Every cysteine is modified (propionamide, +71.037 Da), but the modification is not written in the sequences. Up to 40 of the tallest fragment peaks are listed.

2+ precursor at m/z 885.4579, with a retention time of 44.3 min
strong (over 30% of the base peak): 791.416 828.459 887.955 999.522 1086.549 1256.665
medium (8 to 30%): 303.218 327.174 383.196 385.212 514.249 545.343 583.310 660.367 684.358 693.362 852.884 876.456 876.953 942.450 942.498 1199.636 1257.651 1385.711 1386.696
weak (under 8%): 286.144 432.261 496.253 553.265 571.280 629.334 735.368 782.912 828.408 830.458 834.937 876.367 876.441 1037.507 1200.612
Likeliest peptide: TSPVEGLSGNPADLEKR (secure)
Chemical formula: C74H124N22O28; Calculated mass: 1768.8955 Da; Precursor error: +3.2 ppm; Intensity explained: 76%; Cleavages seen: 14 of 16; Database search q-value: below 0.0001; Observed mass: 1768.901 Da
Fragment assignments:
791.416 y15^2+
1086.549 y10
1256.665 y12
999.522 y9
828.459 y7
876.953 prec-NH3^2+
942.498 y8
545.343 y4
385.212 b4
660.367 y5
693.362 y13^2+
684.358 b7
1199.636 y11
303.218 y2
383.196 int PVEG
942.450 b10
514.249 b5
1385.711 y13
583.310 int PVEGLS
876.456 prec-H2O^2+
553.265 b6-H2O
571.280 b6
782.912 y15-NH3^2+
828.408 b9
286.144 b3
834.937 y16^2+
432.261 y3

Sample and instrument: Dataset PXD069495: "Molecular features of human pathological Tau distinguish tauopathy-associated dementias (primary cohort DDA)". Sample origin: Homo sapiens. The sample: material: cerebral cortex; clinical group: Alzheimer disease; extract: sarkosyl-insoluble fraction. Proteins were proteolysed with trypsin. Mass spectrometer used: timsTOF Pro.